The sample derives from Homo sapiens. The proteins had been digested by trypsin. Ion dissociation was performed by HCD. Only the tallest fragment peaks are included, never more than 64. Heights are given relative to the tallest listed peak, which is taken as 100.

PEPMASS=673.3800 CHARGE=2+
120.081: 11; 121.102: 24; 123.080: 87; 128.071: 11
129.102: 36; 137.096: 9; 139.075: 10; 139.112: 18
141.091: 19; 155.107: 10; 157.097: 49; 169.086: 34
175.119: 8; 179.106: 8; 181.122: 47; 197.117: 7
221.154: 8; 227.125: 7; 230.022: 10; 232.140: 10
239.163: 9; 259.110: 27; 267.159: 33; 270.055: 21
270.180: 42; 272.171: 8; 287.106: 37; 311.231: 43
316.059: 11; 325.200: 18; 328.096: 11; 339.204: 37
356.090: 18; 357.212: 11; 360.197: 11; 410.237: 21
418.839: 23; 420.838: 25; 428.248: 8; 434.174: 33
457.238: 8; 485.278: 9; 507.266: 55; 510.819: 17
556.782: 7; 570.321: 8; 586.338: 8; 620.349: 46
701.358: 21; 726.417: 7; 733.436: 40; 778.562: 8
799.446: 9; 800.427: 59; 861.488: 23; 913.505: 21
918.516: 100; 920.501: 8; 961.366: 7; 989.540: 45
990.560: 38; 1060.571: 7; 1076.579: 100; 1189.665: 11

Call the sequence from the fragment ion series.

The 2+ precursor ion, m/z 673.3800, has neutral mass 1344.745 Da.

y fragments, read from the C-terminus, starting with one water and one proton (19.018):
y1 175.119: +156.101 = R
y2 232.140: +57.021 = G
y3 360.197: +128.057 = Q
y4 507.266: +147.069 = F
y5 620.349: +113.083 = L/I
y6 733.436: +113.087 = L/I
y7 861.488: +128.052 = Q
y8 918.516: +57.028 = G
y9 989.540: +71.024 = A
y10 1076.579: +87.039 = S
y11 1189.665: +113.086 = L/I
Subtracting the last y ion from MH+: 156.09 = a gap that could be R, or G + V

Reading from the N-terminal end, the b series starts at a proton (1.007):
b? 157.097: +156.090 = a gap that could be R, or G + V
b? 270.180: +113.083 = L/I
b? 357.212: +87.032 = S
b? 428.248: +71.036 = A
b? 485.278: +57.030 = G
b? 726.417: +241.139 = a gap that could be L/I + Q

That gives [156.090]LSAGQLLFQGR; these steps do not settle the rest. I and L are not distinguished.

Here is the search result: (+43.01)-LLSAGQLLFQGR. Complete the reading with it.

- (+43.01)-L: calculated 156.090, observed 156.090
Calculated mass 1344.751 Da; observed 1344.745 Da.

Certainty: 99%
Fragment assignments: y1 = 175.119; y2 = 232.140; y3 = 360.197; y4 = 507.266; y5 = 620.349; y6 = 733.436; y7 = 861.488; y8 = 918.516; y9 = 989.540; y10 = 1076.579; y11 = 1189.665; b1 = 157.097; b2 = 270.180; b3 = 357.212; b4 = 428.248; b5 = 485.278; b7 = 726.417; y11-H2O++ = 586.338; b3-H2O = 339.204; b4-H2O = 410.237; a1 = 129.102; immonium F = 120.081